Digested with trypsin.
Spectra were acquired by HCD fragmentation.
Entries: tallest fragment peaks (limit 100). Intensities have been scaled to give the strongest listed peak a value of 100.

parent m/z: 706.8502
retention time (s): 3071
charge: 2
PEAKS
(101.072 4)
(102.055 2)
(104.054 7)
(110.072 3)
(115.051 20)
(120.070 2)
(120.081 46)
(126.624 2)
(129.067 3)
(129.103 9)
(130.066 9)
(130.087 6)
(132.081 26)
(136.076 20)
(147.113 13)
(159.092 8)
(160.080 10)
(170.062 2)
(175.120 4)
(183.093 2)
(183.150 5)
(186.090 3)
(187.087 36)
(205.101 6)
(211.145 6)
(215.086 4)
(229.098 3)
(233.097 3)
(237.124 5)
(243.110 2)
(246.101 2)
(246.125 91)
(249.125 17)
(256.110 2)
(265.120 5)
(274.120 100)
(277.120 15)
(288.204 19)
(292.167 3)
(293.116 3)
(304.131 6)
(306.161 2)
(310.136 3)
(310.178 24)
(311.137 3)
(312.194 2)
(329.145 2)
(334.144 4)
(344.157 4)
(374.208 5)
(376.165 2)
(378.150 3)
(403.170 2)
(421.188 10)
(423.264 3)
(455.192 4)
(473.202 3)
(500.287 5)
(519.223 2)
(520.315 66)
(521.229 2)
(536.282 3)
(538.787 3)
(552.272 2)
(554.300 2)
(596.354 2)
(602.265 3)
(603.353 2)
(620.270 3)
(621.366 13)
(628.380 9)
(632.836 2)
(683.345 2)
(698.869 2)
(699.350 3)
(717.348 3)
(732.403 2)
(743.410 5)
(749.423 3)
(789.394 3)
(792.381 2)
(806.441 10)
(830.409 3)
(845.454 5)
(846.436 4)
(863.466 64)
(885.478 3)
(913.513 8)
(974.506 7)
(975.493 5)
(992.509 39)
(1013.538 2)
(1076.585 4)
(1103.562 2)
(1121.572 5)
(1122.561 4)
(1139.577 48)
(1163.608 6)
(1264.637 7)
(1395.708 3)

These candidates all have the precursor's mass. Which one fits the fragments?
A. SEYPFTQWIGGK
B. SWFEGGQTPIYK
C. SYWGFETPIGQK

The peptide is SWFEGGQTPIYK (B).

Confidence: 0.99
Interpreted peaks: 101.072 immonium Q, 102.055 immonium E, 115.051 GG internal, 120.081 immonium F, 129.103 y(1)-18, 130.087 y(1)-17, 136.076 immonium Y, 147.113 y(1), 159.092 immonium W, 183.150 PI-28 internal, 186.090 GQ internal, 211.145 PI internal, 243.110 GGQ internal, 246.125 a(2), 249.125 FE-28 internal, 256.110 b(2)-18, 274.120 b(2), 277.120 FE internal, 292.167 y(2)-18, 310.178 y(2), 312.194 TPI internal, 334.144 FEG internal, 344.157 GGQT internal, 374.208 PIY internal, 421.188 b(3), 423.264 y(3), 520.315 y(4), 603.353 y(5)-18, 621.366 y(5), 749.423 y(6), 806.441 y(7), 845.454 y(8)-18, 846.436 y(8)-17, 863.466 y(8), 974.506 y(9)-18, 992.509 y(9), 1121.572 y(10)-18, 1122.561 y(10)-17, 1139.577 y(10)
Probably mixed in: MTYEQAMTSYGIDKPDLR, 3+, precursor 707.00. Ions: 175.120 y(1), 233.097 b(2), 288.204 y(2), 500.287 y(4), 628.380 y(5), 743.410 y(6), 913.513 y(8), 1076.585 y(9), 1163.608 y(10), 1395.708 y(12)